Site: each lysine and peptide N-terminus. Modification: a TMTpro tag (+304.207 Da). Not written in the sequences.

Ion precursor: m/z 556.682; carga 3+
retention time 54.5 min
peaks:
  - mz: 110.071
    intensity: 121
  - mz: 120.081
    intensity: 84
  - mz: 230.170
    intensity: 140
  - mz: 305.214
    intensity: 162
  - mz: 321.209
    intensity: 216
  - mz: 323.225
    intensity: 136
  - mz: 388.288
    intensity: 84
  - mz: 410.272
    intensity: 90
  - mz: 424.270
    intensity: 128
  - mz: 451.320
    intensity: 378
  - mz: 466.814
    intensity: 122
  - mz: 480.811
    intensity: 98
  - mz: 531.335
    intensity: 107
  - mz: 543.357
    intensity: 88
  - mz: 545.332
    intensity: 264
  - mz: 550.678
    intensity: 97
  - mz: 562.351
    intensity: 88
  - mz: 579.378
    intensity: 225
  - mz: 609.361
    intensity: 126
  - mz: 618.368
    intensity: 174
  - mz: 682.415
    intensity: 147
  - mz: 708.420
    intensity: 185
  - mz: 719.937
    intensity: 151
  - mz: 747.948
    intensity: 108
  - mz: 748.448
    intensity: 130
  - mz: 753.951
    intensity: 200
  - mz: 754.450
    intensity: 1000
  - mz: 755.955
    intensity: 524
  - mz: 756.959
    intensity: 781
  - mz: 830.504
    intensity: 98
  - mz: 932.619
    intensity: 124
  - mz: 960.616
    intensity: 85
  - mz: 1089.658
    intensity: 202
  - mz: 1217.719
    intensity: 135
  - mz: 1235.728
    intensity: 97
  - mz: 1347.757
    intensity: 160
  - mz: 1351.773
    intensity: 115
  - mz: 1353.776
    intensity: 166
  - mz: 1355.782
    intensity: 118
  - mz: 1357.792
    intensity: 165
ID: RVISSIEQK
Estimated confidence: 50%
Runners-up: RVLSSIEQK 50%
I/L variants: identical fragment masses.
Assigned peaks for the leading candidate: whole tag at 305.21 | b5++ at 424.27 | y1 at 451.32 | b6++ at 480.81 | b2-NH3 at 543.36 | b7++ at 545.33 | p-H2O+++ at 550.68 | y2-NH3 at 562.35 | y2 at 579.38 | b8++ at 609.36 | y3 at 708.42 | b5-NH3 at 830.50 | a6 at 932.62 | b6 at 960.62 | b7 at 1089.66 | b8 at 1217.72

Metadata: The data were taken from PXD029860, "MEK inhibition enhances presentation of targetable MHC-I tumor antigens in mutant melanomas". The sample was obtained from Homo sapiens. Recorded for this sample: strain: SK-MEL-28; material: melanoma cells. The protease here was trypsin. MS instrument: Orbitrap Exploris 480 | fragmentation: HCD.